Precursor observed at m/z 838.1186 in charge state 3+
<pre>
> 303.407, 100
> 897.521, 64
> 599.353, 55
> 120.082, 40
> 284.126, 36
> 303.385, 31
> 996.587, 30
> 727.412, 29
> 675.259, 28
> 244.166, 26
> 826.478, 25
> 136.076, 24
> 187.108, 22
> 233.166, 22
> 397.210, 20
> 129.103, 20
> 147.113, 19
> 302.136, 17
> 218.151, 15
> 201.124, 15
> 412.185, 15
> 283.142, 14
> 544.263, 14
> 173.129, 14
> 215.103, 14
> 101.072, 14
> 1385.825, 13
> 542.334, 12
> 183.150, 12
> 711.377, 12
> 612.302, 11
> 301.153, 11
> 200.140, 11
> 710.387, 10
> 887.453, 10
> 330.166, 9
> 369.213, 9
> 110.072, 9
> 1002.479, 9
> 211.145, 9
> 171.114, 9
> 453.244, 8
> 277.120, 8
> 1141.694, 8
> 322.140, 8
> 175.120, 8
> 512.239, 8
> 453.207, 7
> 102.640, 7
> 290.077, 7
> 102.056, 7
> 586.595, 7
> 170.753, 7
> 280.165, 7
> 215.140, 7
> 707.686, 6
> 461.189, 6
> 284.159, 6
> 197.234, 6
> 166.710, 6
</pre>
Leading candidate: DVSIEFLTPADQSLVAVQGPQVAK - 90%
PTMs: none | Molecular formula: C112H182N28O37 | Share of listed intensity explained: 56% | Backbone bonds with an ion: 11 of 23 | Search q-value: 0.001 | Taxon: Drosophila melanogaster | Measured neutral mass: 2511.334 Da | Stretches of unproven order: D1-V2, I4-E5, F6-L14, P20-V22
Interpreted peaks:
ion	m/z
imm. Q	101.072
imm. E	102.056
imm. F	120.082
y1-H2O	129.103
y1	147.113
int. VA	171.114
a2	187.108
y2-H2O	200.140
y2-NH3	201.124
b2	215.103
int. LT	215.140
y2	218.151
int. EF	277.120
int. QGP	283.142
b3-H2O	284.126
b3	302.136
int. SIE	330.166
b4-H2O	397.210
int. PADQ	412.185
y5	542.334
b5	544.263
y6	599.353
int. PADQSL	612.302
y7-NH3	710.387
y7	727.412
y8	826.478
b8-H2O	887.453
y9	897.521
y10	996.587

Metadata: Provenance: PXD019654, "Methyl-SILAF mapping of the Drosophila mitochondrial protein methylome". Taxon: Drosophila melanogaster. The protease used was trypsin. Fragmentation mode: HCD.